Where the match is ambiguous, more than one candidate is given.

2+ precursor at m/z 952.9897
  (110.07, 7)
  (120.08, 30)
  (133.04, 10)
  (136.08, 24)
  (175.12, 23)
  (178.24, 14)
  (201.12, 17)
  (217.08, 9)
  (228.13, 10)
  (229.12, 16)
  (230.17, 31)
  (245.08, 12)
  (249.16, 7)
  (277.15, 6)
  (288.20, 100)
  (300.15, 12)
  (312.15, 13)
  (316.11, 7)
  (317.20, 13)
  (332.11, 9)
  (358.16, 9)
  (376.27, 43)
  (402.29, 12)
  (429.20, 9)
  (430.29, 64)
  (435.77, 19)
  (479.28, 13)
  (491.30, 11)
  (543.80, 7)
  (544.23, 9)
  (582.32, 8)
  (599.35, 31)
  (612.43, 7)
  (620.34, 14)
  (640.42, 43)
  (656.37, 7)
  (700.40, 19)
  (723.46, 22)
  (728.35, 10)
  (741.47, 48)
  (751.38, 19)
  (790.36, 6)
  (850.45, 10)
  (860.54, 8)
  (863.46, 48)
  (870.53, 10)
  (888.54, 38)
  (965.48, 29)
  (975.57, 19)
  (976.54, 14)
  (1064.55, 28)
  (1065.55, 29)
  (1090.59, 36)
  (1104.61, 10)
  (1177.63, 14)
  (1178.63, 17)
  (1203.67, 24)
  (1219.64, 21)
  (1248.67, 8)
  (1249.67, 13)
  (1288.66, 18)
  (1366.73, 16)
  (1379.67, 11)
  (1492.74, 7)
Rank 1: DLADELALVDVMEDK[TMT6plex]
Confidence: very strong, 98%
Other candidates: none
Mods: a TMT 6/10/11-plex tag on K15
Elemental formula: C79[13C]4H138N17[15N]O30S
Calculated mass: 1903.9652 Da
Mass error: -0.2 ppm
Bond coverage: 12 of 14
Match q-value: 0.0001
Source protein: L-lactate dehydrogenase (LDHA, A0ABI7YCM0)
Protein positions: 72-86
Precursor neutral mass: 1903.965 Da
Order not fixed by the main ion series: D1-L2, D4-E5
Fragment assignments: y1 (376.27), y2 (491.30), y3 (620.34), y4 (751.38), y5 (850.45), y6 (965.48), y7 (1064.55), y8 (1177.63), y9 (1248.67), b2 (229.12), b3 (300.15), b5 (544.23), b7 (728.35), a2 (201.12), intact tag (230.17), y7 M+1 (1065.55), y8 M+1 (1178.63)

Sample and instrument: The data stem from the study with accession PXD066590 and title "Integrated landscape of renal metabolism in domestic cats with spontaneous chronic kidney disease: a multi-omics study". The sample analysed here came from Felis catus. The sample: material: kidney cortex. Protease for the digest: trypsin. Which instrument? Orbitrap Fusion Lumos.